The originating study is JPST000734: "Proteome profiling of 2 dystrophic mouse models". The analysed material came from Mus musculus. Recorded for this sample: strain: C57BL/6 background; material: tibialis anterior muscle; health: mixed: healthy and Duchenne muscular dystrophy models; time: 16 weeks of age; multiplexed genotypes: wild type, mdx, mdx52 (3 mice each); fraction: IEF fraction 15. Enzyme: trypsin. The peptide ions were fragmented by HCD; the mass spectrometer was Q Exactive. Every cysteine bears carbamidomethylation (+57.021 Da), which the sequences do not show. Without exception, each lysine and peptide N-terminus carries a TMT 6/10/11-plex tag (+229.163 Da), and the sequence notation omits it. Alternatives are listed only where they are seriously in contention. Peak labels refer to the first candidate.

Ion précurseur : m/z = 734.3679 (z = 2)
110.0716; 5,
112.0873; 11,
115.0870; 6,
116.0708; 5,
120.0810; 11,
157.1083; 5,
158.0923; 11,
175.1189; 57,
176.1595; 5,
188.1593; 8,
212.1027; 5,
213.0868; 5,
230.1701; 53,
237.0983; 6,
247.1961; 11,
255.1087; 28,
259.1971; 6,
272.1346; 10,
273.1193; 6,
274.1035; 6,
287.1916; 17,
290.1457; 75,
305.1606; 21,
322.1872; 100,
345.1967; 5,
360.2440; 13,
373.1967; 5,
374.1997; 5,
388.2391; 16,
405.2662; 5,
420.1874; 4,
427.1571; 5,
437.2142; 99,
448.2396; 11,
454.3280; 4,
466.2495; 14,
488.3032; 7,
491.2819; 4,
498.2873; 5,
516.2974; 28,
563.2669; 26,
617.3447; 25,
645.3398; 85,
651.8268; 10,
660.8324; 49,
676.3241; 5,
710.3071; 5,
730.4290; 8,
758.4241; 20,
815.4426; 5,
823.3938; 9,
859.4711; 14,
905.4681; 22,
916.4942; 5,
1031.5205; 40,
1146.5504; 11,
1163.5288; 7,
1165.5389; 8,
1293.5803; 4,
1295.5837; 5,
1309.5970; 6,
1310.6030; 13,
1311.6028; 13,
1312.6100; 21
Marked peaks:
y2	322.1872
y3	437.2142
y6	710.3071
y7	823.3938
b1	287.1916
b2	388.2391
b3	516.2974
b4	645.3398
b5	758.4241
b6	859.4711
b7	916.4942
b8	1031.5205
b9	1146.5504
b10^2+	651.8268
y2-NH3	305.1606
y3-NH3	420.1874
y10-H2O	1163.5288
b3-H2O	498.2873
a1	259.1971
a2	360.2440
a3	488.3032
a4	617.3447
a5	730.4290
internal DR	272.1346
internal TGD	274.1035
immonium R-NH3	112.0873
immonium F	120.0810
tag ion	230.1701
Possible identities:
1) GTQEITGDDRF: almost certain
PTMs: only the fixed ones | Elemental formula: C59[13C]4H99N16[15N]O23 | Monoisotopic mass: 1466.7204 Da | Error: +0.6 ppm | Matched intensity: 58% | Bonds covered: 10 of 10 | Neutral mass: 1466.721 Da | Peptide ends: one end was not made by the enzyme | Order taken from the database: none